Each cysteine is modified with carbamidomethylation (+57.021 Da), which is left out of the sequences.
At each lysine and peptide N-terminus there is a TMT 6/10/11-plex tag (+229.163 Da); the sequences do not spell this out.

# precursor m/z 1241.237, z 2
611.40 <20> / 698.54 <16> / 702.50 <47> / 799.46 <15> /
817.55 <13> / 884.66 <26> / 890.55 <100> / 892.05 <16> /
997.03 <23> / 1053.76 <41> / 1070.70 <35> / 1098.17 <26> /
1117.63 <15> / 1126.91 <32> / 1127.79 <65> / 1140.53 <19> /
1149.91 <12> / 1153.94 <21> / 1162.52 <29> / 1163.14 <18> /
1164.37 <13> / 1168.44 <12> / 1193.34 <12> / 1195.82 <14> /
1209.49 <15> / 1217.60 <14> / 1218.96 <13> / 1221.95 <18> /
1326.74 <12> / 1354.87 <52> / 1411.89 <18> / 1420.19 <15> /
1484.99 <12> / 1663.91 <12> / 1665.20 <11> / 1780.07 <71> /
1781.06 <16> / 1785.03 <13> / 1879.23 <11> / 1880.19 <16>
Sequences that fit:
1) GPQVSGELKGPGVDVNLK	99%
Modifications: only the fixed ones
Chemical formula: C102[13C]12H192N25[15N]3O32
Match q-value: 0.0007
Source protein: Neuroblast differentiation-associated protein AHNAK (AHNAK, Q09666)
Stretches of unproven order: P2-V4, G6-E7, P11-V13, N16-L17
Identified fragments: 611.40 is b4, 698.54 is b5, 702.50 is y4, 799.46 is y5-18 or y11^2+, 817.55 is y5, 884.66 is b7, 890.55 is b14^2+, 1053.76 is b17^2+, 1070.70 is y8, 1098.17 is y17^2+, 1127.79 is y9, 1354.87 is b9, 1411.89 is b10, 1484.99 is y10, 1780.07 is b14, 1781.06 is b14 isotope, 1879.23 is b15, 1880.19 is b15 isotope

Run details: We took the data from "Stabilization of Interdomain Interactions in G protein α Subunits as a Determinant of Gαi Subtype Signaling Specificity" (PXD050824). The analysed material came from Homo sapiens. On-bead tryptic digestion of proximity-labeled proteins, TMT 11-plex labeling, high-pH reversed-phase fractionation into eight fractions; nanoLC C18 50 cm, Orbitrap Fusion with multinotch SPS-MS3 quantitation. Digestion was done with trypsin. Fragmentation: CID; instrument: Orbitrap Fusion. Fragment masses are of low resolution, good to about 0.5 m/z.